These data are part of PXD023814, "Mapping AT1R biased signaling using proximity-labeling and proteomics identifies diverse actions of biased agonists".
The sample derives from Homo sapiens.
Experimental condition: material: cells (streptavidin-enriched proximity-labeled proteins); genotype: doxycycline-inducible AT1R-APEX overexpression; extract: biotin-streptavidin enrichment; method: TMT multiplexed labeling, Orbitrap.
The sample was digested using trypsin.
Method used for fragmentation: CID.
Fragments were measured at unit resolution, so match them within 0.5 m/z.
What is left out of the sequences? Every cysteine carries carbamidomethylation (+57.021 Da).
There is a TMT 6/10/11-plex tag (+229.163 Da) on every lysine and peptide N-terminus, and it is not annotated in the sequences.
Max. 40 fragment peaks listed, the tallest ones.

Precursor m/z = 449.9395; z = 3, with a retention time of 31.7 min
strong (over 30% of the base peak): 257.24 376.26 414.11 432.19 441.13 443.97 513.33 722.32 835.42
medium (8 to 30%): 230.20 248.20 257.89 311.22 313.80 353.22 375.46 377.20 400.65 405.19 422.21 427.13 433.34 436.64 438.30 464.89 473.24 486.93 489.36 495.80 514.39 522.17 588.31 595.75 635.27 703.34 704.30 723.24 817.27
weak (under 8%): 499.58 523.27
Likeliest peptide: EYVTLHK
Conf.: very high, 98%
Molecular formula: C57[13C]8H104N12[15N]2O16
Error: +0.2 ppm
Intensity explained: 57%
Bonds covered: 5 of 6
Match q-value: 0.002
Species: Homo sapiens
Observed mass: 1346.797 Da
Order taken from the database: V3-T4
Assignments:
y2++ 257.24
y3++ 313.80
y1+ 376.26
y1+ 13C 377.20
y5++ 414.11
prec-H2O+++ 443.97
b6++ 486.93
y6++ 495.80
y2+ 513.33
y2+ 13C 514.39
b2+ 522.17
b2+ 13C 523.27
b4-H2O+ 704.30
b4+ 722.32
b4+ 13C 723.24
b5+ 835.42